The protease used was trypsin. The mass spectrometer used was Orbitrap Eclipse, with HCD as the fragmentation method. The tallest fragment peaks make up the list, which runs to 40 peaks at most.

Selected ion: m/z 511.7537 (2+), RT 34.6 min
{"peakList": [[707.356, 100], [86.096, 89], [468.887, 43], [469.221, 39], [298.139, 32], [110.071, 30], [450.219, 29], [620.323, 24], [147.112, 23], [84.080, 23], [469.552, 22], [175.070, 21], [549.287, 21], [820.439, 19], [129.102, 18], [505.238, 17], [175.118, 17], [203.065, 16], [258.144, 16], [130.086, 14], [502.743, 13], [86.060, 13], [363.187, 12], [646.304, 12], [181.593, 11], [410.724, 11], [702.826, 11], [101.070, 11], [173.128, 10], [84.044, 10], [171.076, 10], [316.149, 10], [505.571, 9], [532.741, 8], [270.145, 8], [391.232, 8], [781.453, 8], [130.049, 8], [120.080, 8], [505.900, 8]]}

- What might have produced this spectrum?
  {"DSISAVSSEK": "99%"}

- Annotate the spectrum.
  147.112 is y1, 363.187 is y3, 450.219 is y4, 549.287 is y5, 620.323 is y6, 707.356 is y7, 820.439 is y8, 410.724 is y8²⁺, 203.065 is b2, 316.149 is b3, 129.102 is y1-H2O, 130.086 is y1-NH3, 258.144 is y2-H2O, 298.139 is b3-H2O, 175.070 is a2, 502.743 is precursor-H2O²⁺, 84.044 is Imm-E-H2O, 84.080 is Imm-K-NH3, 86.096 is Imm-L/I

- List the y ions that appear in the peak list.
  y1, y3, y4, y5, y6, y7 and y8.